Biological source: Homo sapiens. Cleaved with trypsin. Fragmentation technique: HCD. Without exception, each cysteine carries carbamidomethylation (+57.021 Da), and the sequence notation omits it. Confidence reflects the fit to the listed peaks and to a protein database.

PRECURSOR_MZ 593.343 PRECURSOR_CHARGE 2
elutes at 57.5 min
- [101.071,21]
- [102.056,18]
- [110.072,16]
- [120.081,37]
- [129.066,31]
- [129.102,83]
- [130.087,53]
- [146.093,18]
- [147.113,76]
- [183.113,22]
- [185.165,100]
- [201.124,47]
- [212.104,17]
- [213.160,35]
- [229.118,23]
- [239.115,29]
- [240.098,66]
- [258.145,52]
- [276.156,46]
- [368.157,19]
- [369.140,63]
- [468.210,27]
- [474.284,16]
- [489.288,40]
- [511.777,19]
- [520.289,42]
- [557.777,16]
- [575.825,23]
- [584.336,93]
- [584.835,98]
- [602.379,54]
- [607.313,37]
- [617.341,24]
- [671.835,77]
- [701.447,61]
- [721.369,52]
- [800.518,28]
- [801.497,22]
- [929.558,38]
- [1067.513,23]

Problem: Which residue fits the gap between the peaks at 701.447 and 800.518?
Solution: A gap of 99.071 fits valine (V), residue mass 99.068.

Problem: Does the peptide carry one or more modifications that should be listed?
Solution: No, none.

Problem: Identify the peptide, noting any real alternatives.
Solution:
  QQEVVLWRK: 0.99

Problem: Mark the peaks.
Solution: 101.071 = a1, 102.056 = Imm-E, 129.102 = y1-H2O, 130.087 = y1-NH3, 147.113 = y1, 185.165 = VL-CO internal, 201.124 = EV-CO internal, 213.160 = VL internal, 229.118 = EV internal, 239.115 = b2-H2O, 240.098 = b2-NH3, 368.157 = b3-H2O, 369.140 = b3-NH3, 468.210 = b4-NH3, 511.777 = b8-NH3++, 520.289 = b8++, 584.336 = parent-H2O++, 584.835 = parent-H2O++ isotope, 602.379 = y4, 701.447 = y5, 800.518 = y6, 929.558 = y7

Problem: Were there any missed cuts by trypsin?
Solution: Total missed: 1 (after R8).

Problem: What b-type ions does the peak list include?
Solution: b8.